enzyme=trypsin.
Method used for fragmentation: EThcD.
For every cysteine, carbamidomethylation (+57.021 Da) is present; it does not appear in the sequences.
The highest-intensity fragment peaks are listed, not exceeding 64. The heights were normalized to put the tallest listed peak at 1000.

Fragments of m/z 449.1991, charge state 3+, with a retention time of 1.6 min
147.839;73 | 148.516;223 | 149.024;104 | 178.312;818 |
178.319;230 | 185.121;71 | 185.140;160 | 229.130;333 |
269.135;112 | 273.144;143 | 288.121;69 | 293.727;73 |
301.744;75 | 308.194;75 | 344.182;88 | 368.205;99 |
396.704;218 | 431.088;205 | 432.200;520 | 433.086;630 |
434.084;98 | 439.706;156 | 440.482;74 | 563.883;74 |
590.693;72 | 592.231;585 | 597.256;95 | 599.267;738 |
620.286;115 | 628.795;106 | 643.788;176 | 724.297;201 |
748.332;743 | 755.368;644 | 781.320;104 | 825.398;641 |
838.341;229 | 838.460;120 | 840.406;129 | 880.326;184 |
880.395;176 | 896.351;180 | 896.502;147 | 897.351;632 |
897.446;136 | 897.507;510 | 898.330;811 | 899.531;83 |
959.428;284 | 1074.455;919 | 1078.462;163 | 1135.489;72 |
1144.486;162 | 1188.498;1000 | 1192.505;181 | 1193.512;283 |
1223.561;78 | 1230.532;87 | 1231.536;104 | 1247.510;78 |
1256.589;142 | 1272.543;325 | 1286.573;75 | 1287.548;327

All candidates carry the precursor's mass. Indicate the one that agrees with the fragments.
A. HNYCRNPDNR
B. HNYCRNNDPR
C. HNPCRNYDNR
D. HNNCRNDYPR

A. Ion types: b, y, c and z; matched: 12 for A, 9 for B, 7 for C and 4 for D.

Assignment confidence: 99%
Fragment matches:
| m/z | ion |
|---|---|
| 269.135 | c2 |
| 273.144 | z2 |
| 368.205 | int. RNP |
| 432.200 | c3 |
| 592.231 | c4 |
| 599.267 | z5 |
| 748.332 | c5 |
| 755.368 | z6 |
| 959.428 | c7 |
| 1074.455 | c8 |
| 1078.462 | z8 |
| 1188.498 | c9 |
| 1192.505 | z9 |
| 1193.512 | z9+H |